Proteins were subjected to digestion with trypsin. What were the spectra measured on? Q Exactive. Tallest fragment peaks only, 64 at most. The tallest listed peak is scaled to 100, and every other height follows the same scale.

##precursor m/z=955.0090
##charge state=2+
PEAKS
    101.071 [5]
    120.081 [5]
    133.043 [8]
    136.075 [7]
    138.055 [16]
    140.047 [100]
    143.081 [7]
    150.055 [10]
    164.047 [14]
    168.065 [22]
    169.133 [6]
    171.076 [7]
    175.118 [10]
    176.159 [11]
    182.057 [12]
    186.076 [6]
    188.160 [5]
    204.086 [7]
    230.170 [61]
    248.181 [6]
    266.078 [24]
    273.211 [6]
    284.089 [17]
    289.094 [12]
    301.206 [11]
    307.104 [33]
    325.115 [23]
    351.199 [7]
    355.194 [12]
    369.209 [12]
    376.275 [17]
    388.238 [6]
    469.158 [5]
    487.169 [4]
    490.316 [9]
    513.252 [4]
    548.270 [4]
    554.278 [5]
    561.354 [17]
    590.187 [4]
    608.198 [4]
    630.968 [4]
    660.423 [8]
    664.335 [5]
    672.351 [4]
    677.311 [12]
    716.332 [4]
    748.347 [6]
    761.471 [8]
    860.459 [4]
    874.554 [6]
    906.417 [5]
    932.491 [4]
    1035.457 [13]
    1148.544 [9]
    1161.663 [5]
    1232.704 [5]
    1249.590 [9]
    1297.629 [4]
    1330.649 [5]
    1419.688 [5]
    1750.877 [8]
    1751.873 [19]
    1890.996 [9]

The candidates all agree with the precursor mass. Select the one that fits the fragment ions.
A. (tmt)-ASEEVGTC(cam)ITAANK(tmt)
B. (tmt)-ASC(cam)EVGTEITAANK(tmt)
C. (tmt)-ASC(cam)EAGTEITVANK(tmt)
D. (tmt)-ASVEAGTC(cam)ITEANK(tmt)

C, (tmt)-ASC(cam)EAGTEITVANK(tmt).

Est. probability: 99%
Identified fragments: 230.170 (cleaved tag); 376.275 (y1); 561.354 (y3); 1035.457 (b8); 677.311 (b4); 301.206 (b1); 490.316 (y2); 1249.590 (b10); 1148.544 (b9); 761.471 (y5); 660.423 (y4); 133.043 (imm C(cam)); 748.347 (b5); 273.211 (a1); 874.554 (y6); 388.238 (b2); 1330.649 (b11-H2O); 1232.704 (y10); 906.417 (b7); 1419.688 (b12); 1161.663 (y9); 548.270 (b3)